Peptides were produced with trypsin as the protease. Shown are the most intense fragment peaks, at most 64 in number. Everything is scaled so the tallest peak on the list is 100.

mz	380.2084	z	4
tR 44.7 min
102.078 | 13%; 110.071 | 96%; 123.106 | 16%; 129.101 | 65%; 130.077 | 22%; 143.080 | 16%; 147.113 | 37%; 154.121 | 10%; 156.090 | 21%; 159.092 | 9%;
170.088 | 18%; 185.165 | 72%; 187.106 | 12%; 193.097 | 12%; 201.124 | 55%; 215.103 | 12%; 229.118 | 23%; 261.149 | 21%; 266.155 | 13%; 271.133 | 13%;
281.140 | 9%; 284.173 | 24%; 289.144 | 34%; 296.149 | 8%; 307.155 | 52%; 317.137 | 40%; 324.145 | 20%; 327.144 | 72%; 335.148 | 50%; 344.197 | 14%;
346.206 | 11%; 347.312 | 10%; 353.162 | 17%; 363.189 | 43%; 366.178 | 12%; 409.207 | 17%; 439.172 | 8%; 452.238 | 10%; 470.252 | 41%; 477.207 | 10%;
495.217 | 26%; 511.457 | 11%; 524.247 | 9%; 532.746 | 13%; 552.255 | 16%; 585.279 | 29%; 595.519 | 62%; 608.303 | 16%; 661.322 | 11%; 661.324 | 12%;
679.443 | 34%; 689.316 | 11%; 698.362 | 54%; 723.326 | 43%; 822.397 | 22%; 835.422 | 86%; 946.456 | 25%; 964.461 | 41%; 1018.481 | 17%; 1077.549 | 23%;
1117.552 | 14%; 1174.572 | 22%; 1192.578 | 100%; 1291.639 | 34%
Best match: ILVDLEHLDWHK, probability 0.99
Chemical formula: C71H108N18O19 | Backbone bonds with an ion: 10 of 11
Fragment assignments: 147.113 = y1 | 284.173 = y2 | 470.252 = y3 | 585.279 = y4 | 698.362 = y5 | 835.422 = y6 | 964.461 = y7 | 1077.549 = y8 | 1192.578 = y9 | 1291.639 = y10 | 129.101 = y1-H2O | 452.238 = y3-H2O | 409.207 = y6-H2O++ | 946.456 = y7-H2O | 1174.572 = y9-H2O | 366.178 = int HLD | 439.172 = int DWH | 495.217 = int DLEH | 552.255 = int HLDW | 110.071 = Imm-H | 159.092 = Imm-W